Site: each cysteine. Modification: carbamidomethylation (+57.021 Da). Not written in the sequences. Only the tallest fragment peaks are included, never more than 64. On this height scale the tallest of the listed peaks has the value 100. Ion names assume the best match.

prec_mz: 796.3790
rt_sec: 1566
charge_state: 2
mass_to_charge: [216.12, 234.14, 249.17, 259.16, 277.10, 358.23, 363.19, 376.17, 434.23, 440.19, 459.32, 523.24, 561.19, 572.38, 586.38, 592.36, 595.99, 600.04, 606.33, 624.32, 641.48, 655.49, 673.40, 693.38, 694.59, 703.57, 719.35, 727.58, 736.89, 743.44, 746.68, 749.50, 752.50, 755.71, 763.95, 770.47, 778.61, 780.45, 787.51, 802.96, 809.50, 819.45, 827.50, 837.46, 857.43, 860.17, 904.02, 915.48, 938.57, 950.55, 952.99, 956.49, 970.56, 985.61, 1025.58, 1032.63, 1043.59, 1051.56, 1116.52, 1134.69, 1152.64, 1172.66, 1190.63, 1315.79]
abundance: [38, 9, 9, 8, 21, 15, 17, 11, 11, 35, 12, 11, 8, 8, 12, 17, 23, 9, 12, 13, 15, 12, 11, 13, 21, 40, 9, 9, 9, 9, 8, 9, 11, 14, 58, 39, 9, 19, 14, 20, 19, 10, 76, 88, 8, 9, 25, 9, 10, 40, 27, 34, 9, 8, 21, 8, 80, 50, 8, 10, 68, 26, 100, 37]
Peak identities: 234.14 y2; 434.23 y4; 592.36 y6; 693.38 y7; 780.45 y8; 837.46 y9; 950.55 y10; 1051.56 y11; 1152.64 y12; 1315.79 y13; 277.10 b2; 440.19 b3; 216.12 y2-H2O; 819.45 y9-H2O; 259.16 b2-H2O; 523.24 b4-H2O; 624.32 b5-H2O; 249.17 a2; 787.51 p-H2O++
Best hit: M[Oxidation]EYTTLGSTGTTVSK
Estimated confidence: near certain
Mods: oxidation on M1 | Elemental formula: C66H110N16O27S | Calculated monoisotopic mass: 1590.7447 Da | Matched intensity: 36% | Cleavages seen: 10 of 14 | Observed mass: 1590.743 Da | Residues whose order the peaks leave open: M1-E2, G10-T11, T12-V13, S14-K15

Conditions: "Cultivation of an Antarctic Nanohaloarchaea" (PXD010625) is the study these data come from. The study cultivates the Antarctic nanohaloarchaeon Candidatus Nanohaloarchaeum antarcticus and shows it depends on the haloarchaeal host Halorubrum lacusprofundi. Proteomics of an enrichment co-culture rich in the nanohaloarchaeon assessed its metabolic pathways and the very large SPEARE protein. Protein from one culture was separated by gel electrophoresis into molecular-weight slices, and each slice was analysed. The enzyme used for digestion was trypsin. Mass spectrometer: Orbitrap Fusion Lumos. Fragment m/z values are accurate only to about 0.5.